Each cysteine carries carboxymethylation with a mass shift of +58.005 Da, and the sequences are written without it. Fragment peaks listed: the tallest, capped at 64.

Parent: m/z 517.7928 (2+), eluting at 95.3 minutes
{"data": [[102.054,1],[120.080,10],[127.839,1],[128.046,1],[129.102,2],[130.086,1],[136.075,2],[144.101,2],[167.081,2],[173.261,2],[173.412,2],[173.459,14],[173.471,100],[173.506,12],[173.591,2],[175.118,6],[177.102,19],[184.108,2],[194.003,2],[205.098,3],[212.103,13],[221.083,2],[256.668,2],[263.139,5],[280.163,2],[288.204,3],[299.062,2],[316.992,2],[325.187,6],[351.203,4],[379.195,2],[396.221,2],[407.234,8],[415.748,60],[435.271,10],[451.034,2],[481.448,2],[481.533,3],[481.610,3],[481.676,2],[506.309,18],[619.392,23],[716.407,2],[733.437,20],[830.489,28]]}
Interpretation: GFPNLAFIR
Confidence: firm
PTMs: none | Formula: C50H75N13O11 | Calculated mass: 1033.5709 Da | Precursor error: +0.1 ppm | Share of listed intensity explained: 56% | Backbone bonds with an ion: 7 of 8 | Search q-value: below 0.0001 | From protein: Proline and arginine rich end leucine rich repeat protein (PRELP, A0A8D0N186) | Protein positions: 306-314 | Species: Sus scrofa | Measured neutral mass: 1033.571 Da
Peak identities:
* 120.080 = F immonium
* 175.118 = y1
* 177.102 = a2
* 184.108 = PN-CO internal
* 205.098 = b2
* 212.103 = PN internal
* 288.204 = y2
* 325.187 = PNL internal
* 407.234 = y7-NH3 2+
* 415.748 = y7 2+
* 435.271 = y3
* 506.309 = y4
* 619.392 = y5
* 716.407 = y6-NH3
* 733.437 = y6
* 830.489 = y7

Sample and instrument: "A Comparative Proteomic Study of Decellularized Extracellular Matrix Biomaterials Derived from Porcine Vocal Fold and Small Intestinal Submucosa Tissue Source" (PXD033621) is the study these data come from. The analysed material came from Sus scrofa. Experimental condition: material: vocal fold; treatment: native (not decellularized). Protein digestion was performed with trypsin. Data were collected on Orbitrap Fusion.